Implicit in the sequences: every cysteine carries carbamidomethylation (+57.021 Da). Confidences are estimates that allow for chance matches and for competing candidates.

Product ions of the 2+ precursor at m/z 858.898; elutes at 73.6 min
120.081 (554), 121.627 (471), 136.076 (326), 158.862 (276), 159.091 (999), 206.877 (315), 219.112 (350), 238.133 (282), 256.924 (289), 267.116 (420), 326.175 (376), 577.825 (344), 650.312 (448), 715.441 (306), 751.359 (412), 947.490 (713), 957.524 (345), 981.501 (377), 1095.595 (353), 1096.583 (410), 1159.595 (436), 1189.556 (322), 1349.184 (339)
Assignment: (pyro)-QVWGNSDPVTLEM(ox)NK
Confidence: 0.60
Close rivals: none of these [0.40]
Observed mass: 1715.781 Da
Annotated peaks: 159.091 = W immonium, 650.312 = y5, 751.359 = y6, 947.490 = y8

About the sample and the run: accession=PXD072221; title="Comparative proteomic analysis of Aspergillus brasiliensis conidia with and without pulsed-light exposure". The sample was sourced from Aspergillus brasiliensis CBS 101740. Recorded for this sample: strain: CBS 101740; material: conidia; treatment: untreated control; dose: 0 J/cm2. Protease for the digest: trypsin. Data were collected on Q Exactive HF.